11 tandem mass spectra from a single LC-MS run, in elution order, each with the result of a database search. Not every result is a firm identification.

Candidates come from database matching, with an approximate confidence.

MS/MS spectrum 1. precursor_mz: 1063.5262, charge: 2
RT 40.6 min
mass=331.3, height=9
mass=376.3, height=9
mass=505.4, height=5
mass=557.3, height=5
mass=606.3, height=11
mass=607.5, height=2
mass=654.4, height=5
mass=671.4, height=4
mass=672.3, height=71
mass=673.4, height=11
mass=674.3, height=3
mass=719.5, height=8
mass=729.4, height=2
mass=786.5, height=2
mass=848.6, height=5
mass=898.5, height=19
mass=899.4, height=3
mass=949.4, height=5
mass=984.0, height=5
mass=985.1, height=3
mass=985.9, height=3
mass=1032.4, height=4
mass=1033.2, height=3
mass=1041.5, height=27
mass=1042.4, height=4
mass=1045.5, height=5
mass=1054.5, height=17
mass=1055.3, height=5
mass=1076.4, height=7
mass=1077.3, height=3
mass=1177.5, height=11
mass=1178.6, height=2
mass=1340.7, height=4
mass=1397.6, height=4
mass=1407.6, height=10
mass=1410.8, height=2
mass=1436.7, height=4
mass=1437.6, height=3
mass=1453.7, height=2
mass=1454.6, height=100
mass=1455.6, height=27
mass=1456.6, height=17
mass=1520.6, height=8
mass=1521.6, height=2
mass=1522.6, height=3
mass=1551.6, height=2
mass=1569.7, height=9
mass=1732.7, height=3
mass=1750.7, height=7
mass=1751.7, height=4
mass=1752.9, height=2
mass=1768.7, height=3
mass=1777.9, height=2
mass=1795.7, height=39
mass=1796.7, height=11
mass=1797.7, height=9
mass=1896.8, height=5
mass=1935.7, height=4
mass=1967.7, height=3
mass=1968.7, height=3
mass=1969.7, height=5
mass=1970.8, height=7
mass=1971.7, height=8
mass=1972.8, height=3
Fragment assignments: 331.3 = b1, 376.3 = y1, 505.4 = y2, 557.3 = b3, 606.3 = y3, 607.5 = y3+i, 672.3 = b4, 673.4 = b4+i, 729.4 = b5, 848.6 = y5, 898.5 = y13^2, 949.4 = b7, 1032.4 = b8-H2O, 1033.2 = b8-H2O+i, 1054.5 = p-H2O^2, 1076.4 = y6, 1077.3 = y6+i, 1177.5 = y7, 1178.6 = y7+i, 1340.7 = y8, 1397.6 = y9, 1407.6 = b10, 1436.7 = y10-H2O, 1454.6 = y10, 1455.6 = y10+i, 1520.6 = b11, 1521.6 = b11+i, 1551.6 = y11-H2O, 1569.7 = y11, 1732.7 = b13-H2O, 1750.7 = b13, 1751.7 = b13+i, 1777.9 = y13-H2O, 1795.7 = y13, 1796.7 = y13+i
Potential peptides:
1. (+229.16)-TPEDGGYTC(+125.05)EITEK(+229.16) (99%)

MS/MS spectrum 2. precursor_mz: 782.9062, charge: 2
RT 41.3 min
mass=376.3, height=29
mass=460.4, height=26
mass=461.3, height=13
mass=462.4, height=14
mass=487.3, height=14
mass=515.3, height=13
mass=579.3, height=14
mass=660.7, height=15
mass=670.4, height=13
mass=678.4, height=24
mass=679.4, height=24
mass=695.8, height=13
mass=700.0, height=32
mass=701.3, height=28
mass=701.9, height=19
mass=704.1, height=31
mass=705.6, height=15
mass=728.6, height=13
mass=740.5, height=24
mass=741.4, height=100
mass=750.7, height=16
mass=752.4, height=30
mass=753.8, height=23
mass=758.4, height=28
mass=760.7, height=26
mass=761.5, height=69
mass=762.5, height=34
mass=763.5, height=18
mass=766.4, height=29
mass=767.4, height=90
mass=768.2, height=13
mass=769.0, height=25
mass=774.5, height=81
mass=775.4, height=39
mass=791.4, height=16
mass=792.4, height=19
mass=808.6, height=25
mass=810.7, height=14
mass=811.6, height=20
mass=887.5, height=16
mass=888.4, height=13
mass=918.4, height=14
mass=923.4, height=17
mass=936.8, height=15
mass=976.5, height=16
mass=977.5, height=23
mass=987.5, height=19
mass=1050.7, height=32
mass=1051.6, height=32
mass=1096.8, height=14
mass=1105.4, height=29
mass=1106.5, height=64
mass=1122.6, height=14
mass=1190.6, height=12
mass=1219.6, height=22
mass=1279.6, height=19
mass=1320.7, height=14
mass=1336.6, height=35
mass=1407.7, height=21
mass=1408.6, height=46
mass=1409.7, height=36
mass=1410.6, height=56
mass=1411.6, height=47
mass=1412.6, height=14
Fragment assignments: 460.4 = y4, 487.3 = a2, 515.3 = b2, 678.4 = b3, 774.5 = y7, 775.4 = y7+i, 791.4 = b4, 887.5 = y8, 976.5 = b6, 1050.7 = y9, 1105.4 = b7
Potential peptides:
1. (+229.16)-GC(+125.05)YIGQELTAR (90%)

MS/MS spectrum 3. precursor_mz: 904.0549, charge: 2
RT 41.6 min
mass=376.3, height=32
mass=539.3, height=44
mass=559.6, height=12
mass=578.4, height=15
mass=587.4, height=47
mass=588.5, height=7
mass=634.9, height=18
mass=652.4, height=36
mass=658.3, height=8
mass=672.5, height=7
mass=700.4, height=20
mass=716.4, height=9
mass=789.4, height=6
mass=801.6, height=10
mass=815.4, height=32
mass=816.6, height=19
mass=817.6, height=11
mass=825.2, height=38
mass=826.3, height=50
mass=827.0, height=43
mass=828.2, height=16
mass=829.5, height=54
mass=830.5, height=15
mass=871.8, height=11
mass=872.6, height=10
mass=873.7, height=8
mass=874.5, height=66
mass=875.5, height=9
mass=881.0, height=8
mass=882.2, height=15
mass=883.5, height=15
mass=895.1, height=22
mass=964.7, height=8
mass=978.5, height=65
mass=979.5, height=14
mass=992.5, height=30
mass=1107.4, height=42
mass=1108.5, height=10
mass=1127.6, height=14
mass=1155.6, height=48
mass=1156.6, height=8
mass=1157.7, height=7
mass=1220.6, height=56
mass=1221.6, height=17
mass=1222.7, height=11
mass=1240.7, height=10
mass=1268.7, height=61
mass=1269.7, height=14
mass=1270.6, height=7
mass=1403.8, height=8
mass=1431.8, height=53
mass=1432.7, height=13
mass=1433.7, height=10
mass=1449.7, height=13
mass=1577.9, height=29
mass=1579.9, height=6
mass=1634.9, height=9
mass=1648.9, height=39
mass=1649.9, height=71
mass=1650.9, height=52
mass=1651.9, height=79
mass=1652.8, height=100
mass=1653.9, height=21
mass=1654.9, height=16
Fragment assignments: 376.3 = y1, 539.3 = y2, 578.4 = b5^2, 587.4 = b1, 588.5 = b1+i, 634.9 = b6^2, 652.4 = y3, 672.5 = a2, 700.4 = b2, 716.4 = b7^2, 801.6 = a3, 815.4 = y4, 816.6 = y4+i, 829.5 = b3, 830.5 = b3+i, 895.1 = p-H2O^2, 964.7 = a4, 978.5 = y5, 979.5 = y5+i, 992.5 = b4, 1107.4 = y6, 1108.5 = y6+i, 1155.6 = b5, 1156.6 = b5+i, 1220.6 = y7, 1221.6 = y7+i, 1240.7 = a6, 1268.7 = b6, 1269.7 = b6+i, 1403.8 = a7, 1431.8 = b7, 1432.7 = b7+i
Potential peptides:
1. (+229.16)-K(+229.16)LEYYLYK(+229.16) (99%)

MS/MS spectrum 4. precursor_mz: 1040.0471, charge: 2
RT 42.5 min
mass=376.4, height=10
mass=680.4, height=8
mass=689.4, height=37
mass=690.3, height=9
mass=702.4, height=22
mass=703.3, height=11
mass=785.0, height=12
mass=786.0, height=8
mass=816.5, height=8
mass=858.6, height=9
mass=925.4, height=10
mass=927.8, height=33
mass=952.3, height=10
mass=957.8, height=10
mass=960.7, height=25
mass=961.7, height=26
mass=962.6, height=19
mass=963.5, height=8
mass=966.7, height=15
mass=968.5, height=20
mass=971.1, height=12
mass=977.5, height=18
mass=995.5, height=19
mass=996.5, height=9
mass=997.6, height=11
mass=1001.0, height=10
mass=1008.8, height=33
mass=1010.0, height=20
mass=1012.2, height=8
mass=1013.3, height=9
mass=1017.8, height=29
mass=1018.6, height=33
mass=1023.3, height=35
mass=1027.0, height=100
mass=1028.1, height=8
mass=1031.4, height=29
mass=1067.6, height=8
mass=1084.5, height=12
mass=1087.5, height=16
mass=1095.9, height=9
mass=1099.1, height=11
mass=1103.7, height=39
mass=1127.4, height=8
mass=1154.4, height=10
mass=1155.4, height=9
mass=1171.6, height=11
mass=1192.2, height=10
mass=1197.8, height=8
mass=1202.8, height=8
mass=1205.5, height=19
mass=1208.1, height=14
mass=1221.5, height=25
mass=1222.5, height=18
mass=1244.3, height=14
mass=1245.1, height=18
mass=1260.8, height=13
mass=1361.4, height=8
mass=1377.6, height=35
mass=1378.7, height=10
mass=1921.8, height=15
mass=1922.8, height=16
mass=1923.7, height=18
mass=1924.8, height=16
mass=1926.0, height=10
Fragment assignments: 376.4 = y1, 689.4 = y8^2, 702.4 = b4, 703.3 = b4+i, 858.6 = b5, 977.5 = y5-H2O, 995.5 = y5, 996.5 = y5+i, 1067.6 = b7-NH3, 1084.5 = b7, 1197.8 = b8, 1221.5 = y7, 1222.5 = y7+i, 1377.6 = y8, 1378.7 = y8+i
Potential peptides:
1. (+229.16)-TQQDRPEIC(+125.05)FMK(+229.16) (90%)

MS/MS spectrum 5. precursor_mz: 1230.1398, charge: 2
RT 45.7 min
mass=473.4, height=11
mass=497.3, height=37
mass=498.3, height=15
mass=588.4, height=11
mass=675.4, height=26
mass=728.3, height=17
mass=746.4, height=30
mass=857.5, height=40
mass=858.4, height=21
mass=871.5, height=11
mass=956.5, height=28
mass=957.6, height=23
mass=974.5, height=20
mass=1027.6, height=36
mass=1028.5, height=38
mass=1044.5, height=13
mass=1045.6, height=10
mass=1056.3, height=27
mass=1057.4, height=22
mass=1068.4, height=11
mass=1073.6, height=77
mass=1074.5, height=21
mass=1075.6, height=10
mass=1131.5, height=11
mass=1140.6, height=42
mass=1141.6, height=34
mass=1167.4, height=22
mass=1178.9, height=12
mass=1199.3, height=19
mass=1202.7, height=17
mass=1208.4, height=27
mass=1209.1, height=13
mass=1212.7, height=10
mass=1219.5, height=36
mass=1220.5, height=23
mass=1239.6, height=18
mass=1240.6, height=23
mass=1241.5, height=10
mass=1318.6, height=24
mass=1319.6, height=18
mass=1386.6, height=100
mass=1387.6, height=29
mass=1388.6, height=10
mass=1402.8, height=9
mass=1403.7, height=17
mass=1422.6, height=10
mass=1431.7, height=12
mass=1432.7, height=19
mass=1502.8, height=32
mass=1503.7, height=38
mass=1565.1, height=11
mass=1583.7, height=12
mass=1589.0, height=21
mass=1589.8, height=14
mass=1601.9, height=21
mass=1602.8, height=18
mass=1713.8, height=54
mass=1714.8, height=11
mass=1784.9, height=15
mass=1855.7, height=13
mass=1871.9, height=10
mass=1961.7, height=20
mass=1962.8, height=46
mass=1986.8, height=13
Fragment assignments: 473.4 = y2, 588.4 = b4, 675.4 = b5, 728.3 = b6-H2O, 746.4 = b6, 857.5 = y14^2, 956.5 = b8-H2O, 974.5 = b8, 1027.6 = y18-H2O^2 or y7-NH3, 1044.5 = y7, 1073.6 = b9, 1074.5 = b9+i, 1202.7 = y9, 1239.6 = b11-H2O, 1386.6 = y11, 1387.6 = y11+i, 1502.8 = b14, 1713.8 = y14, 1714.8 = y14+i, 1784.9 = y15, 1871.9 = y16, 1986.8 = b18
Potential peptides:
1. (+229.16)-GTTVSAPMVPSSASQGAC(+125.05)PK(+229.16) (90%)

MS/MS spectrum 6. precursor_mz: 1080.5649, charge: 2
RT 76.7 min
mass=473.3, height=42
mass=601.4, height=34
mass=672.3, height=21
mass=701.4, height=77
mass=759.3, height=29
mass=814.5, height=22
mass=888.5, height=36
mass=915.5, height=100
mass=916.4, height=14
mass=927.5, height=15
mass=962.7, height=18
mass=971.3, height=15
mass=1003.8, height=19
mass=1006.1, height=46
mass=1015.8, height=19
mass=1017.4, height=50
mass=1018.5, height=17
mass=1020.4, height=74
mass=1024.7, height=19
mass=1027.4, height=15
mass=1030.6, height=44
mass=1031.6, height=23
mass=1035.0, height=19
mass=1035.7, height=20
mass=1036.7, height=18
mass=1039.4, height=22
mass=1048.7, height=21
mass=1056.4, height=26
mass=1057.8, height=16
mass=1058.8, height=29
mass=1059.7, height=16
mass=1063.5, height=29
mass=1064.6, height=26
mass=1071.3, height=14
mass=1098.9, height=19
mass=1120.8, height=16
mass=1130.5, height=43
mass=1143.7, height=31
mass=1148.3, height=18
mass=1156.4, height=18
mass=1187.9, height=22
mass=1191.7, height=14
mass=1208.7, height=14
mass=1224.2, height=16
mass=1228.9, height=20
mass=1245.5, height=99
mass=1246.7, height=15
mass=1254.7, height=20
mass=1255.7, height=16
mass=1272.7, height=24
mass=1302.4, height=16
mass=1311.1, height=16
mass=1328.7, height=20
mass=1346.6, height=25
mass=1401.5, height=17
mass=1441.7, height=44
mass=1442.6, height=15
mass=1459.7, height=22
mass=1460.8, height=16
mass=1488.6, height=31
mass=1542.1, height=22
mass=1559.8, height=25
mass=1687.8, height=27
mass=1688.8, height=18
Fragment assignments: 473.3 = y2, 601.4 = b3, 672.3 = b4, 701.4 = y3, 759.3 = b5, 814.5 = y4, 888.5 = b6, 915.5 = y5, 916.4 = y5+i, 1017.4 = b7, 1018.5 = b7+i, 1030.6 = y6, 1031.6 = y6+i, 1130.5 = b8, 1143.7 = y7, 1245.5 = b9, 1246.7 = b9+i, 1272.7 = y8, 1328.7 = b10-H2O, 1346.6 = b10, 1441.7 = b11-H2O, 1442.6 = b11-H2O+i, 1459.7 = b11, 1460.8 = b11+i, 1488.6 = y10, 1559.8 = y11, 1687.8 = b12, 1688.8 = y12
Potential peptides:
1. (+229.16)-ELEASEELDTIC(+125.05)PK(+229.16) (99%)

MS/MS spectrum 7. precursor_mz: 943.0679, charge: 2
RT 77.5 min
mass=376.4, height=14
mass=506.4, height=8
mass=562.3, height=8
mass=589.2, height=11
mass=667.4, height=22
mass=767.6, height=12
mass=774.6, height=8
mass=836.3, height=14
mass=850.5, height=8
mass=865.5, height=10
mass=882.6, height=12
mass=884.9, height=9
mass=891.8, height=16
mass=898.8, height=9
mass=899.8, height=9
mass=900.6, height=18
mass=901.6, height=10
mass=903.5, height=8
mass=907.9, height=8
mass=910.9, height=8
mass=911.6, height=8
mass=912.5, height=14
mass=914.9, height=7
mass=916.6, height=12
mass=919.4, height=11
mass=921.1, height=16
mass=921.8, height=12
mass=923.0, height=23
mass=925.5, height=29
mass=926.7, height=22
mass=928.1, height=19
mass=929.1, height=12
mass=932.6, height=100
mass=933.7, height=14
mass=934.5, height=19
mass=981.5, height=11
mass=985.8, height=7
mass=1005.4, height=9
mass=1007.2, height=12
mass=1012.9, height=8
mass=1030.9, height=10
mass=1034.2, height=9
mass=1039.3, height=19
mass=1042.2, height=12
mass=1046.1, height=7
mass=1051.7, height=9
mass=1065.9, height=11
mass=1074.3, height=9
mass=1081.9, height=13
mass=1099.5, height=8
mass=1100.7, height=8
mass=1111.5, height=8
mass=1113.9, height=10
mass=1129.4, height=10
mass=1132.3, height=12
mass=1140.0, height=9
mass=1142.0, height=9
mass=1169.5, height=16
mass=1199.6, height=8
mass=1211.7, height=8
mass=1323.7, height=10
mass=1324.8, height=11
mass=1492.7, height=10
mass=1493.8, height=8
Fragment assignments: 376.4 = y1, 506.4 = b2, 562.3 = y3, 774.6 = y5, 1111.5 = b7, 1323.7 = b9, 1492.7 = y11 or b11-NH3
Potential peptides:
1. (+229.16)-YIQFQTTVISVK(+229.16) (90%)

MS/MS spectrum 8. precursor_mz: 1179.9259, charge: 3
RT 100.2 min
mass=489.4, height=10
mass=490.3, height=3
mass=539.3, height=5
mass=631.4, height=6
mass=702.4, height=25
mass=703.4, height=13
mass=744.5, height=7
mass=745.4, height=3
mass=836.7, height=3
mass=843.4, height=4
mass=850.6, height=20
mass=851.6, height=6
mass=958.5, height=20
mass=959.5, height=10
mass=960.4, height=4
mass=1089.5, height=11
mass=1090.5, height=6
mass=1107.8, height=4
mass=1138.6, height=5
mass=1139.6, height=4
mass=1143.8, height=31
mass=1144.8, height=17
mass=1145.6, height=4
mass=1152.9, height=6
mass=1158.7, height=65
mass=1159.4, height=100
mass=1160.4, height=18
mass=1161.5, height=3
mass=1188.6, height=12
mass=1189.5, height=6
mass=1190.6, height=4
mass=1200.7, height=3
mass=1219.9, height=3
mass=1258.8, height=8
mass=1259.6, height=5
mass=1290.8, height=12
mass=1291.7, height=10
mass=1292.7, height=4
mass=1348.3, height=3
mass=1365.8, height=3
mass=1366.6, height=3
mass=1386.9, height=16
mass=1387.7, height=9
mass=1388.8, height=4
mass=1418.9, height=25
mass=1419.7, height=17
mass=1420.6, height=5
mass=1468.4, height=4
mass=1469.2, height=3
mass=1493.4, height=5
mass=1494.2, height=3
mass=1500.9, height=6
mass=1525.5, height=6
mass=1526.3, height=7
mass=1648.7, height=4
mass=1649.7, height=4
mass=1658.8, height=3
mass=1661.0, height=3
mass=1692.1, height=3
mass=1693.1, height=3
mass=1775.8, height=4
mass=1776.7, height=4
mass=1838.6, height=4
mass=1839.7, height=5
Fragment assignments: 489.4 = b3, 490.3 = b3+i, 539.3 = y5, 631.4 = b5, 702.4 = y6, 703.4 = y6+i, 744.5 = b6, 745.4 = b6+i, 843.4 = b7, 850.6 = b13^2, 958.5 = b8, 959.5 = b8+i, 1089.5 = b9, 1090.5 = b9+i, 1138.6 = y10, 1139.6 = y10+i, 1188.6 = b10, 1189.5 = b10+i, 1200.7 = b18^2, 1290.8 = y20^2, 1348.3 = y21^2, 1366.6 = y12, 1418.9 = b22^2, 1525.5 = y25^2, 1838.6 = y15, 1839.7 = y15+i
Potential peptides:
1. (+229.16)-SGDAAIVDMVPGK(+229.16)PM(+15.99)C(+125.05)VESFSDYPPLGR (90%)

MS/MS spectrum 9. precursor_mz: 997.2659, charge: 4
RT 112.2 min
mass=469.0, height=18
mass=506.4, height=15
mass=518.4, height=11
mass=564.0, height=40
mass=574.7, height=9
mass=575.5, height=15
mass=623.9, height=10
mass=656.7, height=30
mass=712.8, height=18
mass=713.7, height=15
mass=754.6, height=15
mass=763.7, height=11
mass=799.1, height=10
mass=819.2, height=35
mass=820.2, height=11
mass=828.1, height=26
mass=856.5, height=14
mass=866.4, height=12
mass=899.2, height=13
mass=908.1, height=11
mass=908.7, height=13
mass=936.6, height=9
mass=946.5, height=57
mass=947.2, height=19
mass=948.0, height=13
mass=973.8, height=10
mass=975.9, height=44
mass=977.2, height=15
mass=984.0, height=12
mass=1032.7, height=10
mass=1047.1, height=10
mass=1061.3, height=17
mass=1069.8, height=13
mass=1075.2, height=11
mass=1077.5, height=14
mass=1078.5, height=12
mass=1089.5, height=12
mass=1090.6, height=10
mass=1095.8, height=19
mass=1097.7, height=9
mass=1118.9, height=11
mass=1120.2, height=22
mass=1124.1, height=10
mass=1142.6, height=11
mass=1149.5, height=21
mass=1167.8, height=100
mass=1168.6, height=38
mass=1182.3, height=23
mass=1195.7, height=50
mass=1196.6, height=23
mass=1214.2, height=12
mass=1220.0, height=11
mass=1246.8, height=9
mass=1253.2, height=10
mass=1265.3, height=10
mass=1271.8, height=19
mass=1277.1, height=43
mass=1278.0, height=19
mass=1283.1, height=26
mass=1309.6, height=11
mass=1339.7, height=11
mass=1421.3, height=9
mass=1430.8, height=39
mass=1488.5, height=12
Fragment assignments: 506.4 = b5^2, 564.0 = b6^2, 575.5 = y9^2, 799.1 = b9^2, 946.5 = b17^3, 1149.5 = y9, 1309.6 = y18^2, 1430.8 = y20^2, 1488.5 = y21^2
Potential peptides:
1. (+229.16)-VLPK(+229.16)DDIEC(+125.05)PLGWK(+229.16)WEDEEWSTDLNR (90%)

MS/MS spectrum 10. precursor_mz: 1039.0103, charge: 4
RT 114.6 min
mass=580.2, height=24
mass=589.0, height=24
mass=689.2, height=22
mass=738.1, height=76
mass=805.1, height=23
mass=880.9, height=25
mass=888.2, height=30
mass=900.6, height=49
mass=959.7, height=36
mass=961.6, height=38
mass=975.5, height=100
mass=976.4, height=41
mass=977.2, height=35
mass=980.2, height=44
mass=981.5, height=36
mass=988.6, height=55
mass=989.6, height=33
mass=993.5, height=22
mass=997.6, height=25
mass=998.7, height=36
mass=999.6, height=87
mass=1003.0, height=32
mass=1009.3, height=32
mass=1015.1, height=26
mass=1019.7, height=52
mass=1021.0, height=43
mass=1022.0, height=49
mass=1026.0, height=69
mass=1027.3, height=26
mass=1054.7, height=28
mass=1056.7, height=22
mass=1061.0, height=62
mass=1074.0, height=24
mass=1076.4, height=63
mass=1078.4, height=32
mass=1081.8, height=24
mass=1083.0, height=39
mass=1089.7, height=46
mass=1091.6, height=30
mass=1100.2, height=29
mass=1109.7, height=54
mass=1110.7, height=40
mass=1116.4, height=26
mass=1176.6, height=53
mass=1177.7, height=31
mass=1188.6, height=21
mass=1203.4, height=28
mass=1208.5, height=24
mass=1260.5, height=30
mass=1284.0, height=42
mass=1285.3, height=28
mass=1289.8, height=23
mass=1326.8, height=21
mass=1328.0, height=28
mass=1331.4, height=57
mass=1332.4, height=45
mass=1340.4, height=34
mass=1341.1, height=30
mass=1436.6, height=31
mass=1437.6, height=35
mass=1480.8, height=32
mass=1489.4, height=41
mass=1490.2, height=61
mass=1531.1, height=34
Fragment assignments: 589.0 = b9^2, 959.7 = y19^2, 961.6 = b7, 975.5 = y9, 976.4 = y9+i, 1076.4 = y10, 1089.7 = y21^2, 1109.7 = b19-H2O^2, 1176.6 = b9, 1177.7 = b9+i, 1289.8 = b23^2, 1331.4 = b24-H2O^2, 1340.4 = b24^2, 1436.6 = b11, 1489.4 = y29^2
Potential peptides:
1. (+229.16)-QTQFGGLNTPYPGGLNTPYPGGMTPGLMTPGTGELDMR (60%)

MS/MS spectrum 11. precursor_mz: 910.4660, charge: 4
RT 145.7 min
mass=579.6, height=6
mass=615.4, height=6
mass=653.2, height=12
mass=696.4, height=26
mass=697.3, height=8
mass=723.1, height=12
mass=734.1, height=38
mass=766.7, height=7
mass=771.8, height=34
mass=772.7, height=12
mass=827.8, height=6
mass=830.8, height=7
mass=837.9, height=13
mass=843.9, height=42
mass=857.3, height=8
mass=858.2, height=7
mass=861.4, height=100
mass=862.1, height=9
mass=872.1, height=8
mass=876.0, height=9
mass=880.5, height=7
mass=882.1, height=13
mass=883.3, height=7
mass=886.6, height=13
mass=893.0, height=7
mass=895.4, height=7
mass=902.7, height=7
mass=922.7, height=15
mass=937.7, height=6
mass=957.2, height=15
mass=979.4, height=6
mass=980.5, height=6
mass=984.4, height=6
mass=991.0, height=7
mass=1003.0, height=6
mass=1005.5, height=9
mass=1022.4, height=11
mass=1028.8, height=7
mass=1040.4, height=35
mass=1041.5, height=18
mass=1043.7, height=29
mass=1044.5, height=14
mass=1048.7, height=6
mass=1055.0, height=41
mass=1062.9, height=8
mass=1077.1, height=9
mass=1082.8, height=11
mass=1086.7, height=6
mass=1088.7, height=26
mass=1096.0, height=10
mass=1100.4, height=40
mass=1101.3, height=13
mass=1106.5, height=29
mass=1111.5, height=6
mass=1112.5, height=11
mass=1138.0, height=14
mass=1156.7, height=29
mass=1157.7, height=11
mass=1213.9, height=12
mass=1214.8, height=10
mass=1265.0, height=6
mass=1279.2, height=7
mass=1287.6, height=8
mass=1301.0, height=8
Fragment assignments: 579.6 = b6^2, 922.7 = b11^2, 1022.4 = y9-H2O, 1040.4 = y9, 1041.5 = y9+i, 1043.7 = b13^2, 1100.4 = b14^2, 1111.5 = y10, 1156.7 = b15^2
Potential peptides:
1. (+229.16)-K(+229.16)QVEVDAQQC(+125.05)MLEILDTAGTEQFTAMR (90%)

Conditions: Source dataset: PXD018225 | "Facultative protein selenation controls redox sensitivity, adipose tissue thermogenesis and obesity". Sample species: Mus musculus. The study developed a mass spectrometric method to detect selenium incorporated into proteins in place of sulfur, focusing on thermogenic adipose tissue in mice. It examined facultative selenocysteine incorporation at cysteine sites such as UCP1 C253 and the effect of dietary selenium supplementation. Cleaved with trypsin. Fragmentation by CID; spectra measured on LTQ Orbitrap Velos. Low-resolution MS/MS; allow 0.5 m/z on fragment masses.